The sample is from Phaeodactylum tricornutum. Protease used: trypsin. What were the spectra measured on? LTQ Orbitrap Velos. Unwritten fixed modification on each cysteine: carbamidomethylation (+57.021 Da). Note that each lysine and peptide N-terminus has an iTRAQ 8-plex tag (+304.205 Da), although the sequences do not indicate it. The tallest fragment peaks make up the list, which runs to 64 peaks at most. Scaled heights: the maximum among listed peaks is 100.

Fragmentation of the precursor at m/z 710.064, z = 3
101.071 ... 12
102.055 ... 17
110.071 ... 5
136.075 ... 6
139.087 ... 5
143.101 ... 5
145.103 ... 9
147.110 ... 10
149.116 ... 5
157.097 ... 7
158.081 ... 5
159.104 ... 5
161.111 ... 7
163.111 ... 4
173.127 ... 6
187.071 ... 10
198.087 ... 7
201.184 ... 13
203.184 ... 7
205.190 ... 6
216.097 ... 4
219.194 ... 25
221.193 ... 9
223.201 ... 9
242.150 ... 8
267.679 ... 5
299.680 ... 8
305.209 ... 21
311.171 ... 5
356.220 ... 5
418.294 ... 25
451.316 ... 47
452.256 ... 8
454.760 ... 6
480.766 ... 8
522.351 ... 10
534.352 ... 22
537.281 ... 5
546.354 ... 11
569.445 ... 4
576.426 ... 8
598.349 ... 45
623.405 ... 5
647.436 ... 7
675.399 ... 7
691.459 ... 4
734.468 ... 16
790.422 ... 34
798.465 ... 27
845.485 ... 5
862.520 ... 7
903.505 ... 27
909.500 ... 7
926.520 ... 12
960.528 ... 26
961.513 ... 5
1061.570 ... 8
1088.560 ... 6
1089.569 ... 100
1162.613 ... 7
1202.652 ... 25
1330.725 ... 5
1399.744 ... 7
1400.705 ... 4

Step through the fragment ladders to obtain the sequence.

The precursor ion (m/z 710.064, charge 3+) has a neutral mass of 2127.170 Da.

y ladder as read from the C-terminus, with water plus a proton (19.018) as the base:
y1 451.316: +432.298 = K(+304.21)
y2 598.349: +147.033 = M(+15.99)
y4 798.465: +200.116 = tentatively L/I + S, or T + V, order unknown
y5 926.520: +128.055 = Q
From the last y ion up to MH+: 1201.66 = a gap, left open

b series from the N-terminal end, starting value H+ (1.007):
b1 418.294: +417.287 = L/I with the terminal +304.21
b2 546.354: +128.060 = Q
b3 675.399: +129.045 = E
b4 790.422: +115.023 = D
b5 903.505: +113.083 = L/I
b6 960.528: +57.023 = G
b7 1089.569: +129.041 = E
b8 1202.652: +113.083 = L/I
b9 1330.725: +128.073 = Q

Partial sequence: LQEDLGELQ[gap 200.116]M[+15.9949]K. L is written for L/I.

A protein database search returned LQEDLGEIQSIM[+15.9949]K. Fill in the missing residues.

SI accounts for the 200.116 gap (calc. 200.116).
Total: 2127.171 Da calculated, 2127.170 Da from the precursor.

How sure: very strong
Fragment matches: 101.071 imm(Q) | 102.055 imm(E) | 187.071 int(GE) | 198.087 int(QS-18) | 216.097 int(QS) | 242.150 int(IQ) | 267.679 y2-64^2 | 299.680 y2^2 | 305.209 cleaved tag | 356.220 y3^2 | 418.294 b1 | 451.316 y1 | 454.760 y5-18^2 | 534.352 y2-64 | 546.354 b2 | 598.349 y2 | 647.436 y3-64 | 675.399 b3 | 734.468 y4-64 | 790.422 b4 | 798.465 y4 | 903.505 b5 | 909.500 y5-17 | 926.520 y5 | 960.528 b6 | 1061.570 a7 | 1089.569 b7 | 1202.652 b8 | 1330.725 b9 | 1399.744 b10-18 | 1400.705 b10-17